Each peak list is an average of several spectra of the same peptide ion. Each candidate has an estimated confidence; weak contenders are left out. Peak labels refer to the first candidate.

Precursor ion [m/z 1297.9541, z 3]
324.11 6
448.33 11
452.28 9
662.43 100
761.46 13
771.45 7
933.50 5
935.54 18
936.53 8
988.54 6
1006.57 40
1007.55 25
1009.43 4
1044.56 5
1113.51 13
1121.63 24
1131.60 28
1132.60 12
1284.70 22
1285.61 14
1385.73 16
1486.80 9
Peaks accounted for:
| m/z | ion |
|---|---|
| 452.28 | y_3 +YNR |
| 662.43 | y_5 +PL |
| 761.46 | y_6 +V |
| 935.54 | y_8 +SS |
| 1006.57 | y_9 +A |
| 1121.63 | y_10 +D |
| 1284.70 | y_11 +Y |
| 1385.73 | y_12 +T |
| 1486.80 | y_13 +T |
| 448.33 | b_4 |
| 771.45 | b_6 +YC[+57.0215] |
| 1044.56 | b_9 +SEG |
| 988.54 | y_9-H2O |
| 1113.51 | b_10-H2O |
| 1131.60 | b_10 or b_20^2 |
| 936.53 | y_8 iso1 |
| 1285.61 | y_11 iso1 |
Leading candidate: KTL[+6.0201]VYC[+57.0215]SEGSPEGFNPQLFTSGTTYDASSVPLYNR
Probability: 90%
Share of listed intensity explained: 87%
Species: Escherichia coli
Order not fixed by the main ion series: K1-V4, Y5-C6, S7-G9, S10-G22, P31-L32, Y33-R35

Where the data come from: The origin of the sample is Escherichia coli. Precursors were fragmented using HCD. Fragment masses are of low resolution, good to about 0.5 m/z.